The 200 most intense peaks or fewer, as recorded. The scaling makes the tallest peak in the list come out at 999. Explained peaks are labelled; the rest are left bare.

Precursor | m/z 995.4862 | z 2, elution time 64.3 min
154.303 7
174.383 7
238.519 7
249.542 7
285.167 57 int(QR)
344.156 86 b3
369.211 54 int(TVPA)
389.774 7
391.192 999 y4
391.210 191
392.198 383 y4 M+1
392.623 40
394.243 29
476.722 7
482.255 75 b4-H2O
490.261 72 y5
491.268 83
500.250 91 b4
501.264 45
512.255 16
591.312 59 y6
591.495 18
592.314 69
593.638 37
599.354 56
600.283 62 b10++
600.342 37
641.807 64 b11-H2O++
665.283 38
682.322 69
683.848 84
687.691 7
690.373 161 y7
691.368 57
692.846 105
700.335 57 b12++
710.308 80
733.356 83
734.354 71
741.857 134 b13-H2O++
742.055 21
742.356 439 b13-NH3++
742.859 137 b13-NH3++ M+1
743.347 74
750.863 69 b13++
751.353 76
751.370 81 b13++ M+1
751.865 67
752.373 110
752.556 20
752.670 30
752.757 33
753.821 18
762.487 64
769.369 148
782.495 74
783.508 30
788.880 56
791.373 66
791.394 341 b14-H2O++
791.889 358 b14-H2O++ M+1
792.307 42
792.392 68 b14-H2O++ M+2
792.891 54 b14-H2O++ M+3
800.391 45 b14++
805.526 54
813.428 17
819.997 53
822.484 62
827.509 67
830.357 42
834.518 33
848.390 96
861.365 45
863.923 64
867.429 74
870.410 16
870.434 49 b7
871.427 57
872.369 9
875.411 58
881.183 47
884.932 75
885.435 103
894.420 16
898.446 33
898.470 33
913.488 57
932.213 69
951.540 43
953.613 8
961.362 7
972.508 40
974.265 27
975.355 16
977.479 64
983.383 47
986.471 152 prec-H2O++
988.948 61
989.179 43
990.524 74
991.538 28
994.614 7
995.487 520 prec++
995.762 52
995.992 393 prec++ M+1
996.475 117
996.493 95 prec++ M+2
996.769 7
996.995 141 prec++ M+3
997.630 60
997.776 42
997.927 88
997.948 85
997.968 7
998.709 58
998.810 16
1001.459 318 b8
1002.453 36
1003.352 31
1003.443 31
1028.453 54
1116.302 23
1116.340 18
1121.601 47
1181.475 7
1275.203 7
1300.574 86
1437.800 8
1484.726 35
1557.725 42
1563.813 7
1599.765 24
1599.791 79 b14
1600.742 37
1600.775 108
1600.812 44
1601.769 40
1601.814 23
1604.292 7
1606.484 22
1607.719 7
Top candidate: NTQRPSWMPTTVTVPAGF
Confidence in the match: very strong
Modifications: none
Molecular formula: C89H136N24O26S
Theoretical neutral mass: 1988.9778 Da
Mass error: -10.0 ppm
Matched intensity: 53%
Bond coverage: 9 of 17

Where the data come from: Conditions of this sample: organism: Macaca fascicularis; material: sperm. Digestion was done with trypsin. The instrument used was timsTOF Pro.